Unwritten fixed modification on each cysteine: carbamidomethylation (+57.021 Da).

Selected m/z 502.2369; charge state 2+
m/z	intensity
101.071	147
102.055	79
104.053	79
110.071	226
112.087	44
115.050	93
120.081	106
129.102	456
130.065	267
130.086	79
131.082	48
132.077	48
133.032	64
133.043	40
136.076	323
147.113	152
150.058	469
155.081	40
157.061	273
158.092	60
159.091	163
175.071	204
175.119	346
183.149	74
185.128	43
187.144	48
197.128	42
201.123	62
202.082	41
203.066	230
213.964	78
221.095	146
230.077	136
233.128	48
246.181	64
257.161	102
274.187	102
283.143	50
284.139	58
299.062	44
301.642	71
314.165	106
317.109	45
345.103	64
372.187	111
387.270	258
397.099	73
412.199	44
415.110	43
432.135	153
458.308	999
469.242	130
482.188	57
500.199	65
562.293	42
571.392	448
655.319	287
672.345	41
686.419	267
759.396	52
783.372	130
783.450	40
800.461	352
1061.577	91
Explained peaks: Q immonium (101.071); M immonium (104.053); y1 (150.058); W immonium (159.091); y2 (221.095); b3-H2O (283.143); b4 (372.187); b5 (469.242); b6 (655.319); b7 (783.372)
Hits:
#1 KGDAPWQAM	firm
Modified residues: none | Backbone bonds with an ion: 5 of 8 | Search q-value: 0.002 | Neutral mass: 1002.459 Da | Peptide ends: one end was not made by the enzyme | Residues whose order the peaks leave open: K1-A4

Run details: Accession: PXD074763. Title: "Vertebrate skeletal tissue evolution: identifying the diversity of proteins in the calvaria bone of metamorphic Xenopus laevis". Sample origin: Xenopus laevis. Recorded for this sample: material: calvaria bone (frontoparietal); time: stage NF60 (metamorphic tadpole). Enzymatic digestion was performed using trypsin. These spectra were measured on Q Exactive HF-X. Fragment m/z values are singly charged equivalents where a charge could be assigned, and as recorded otherwise.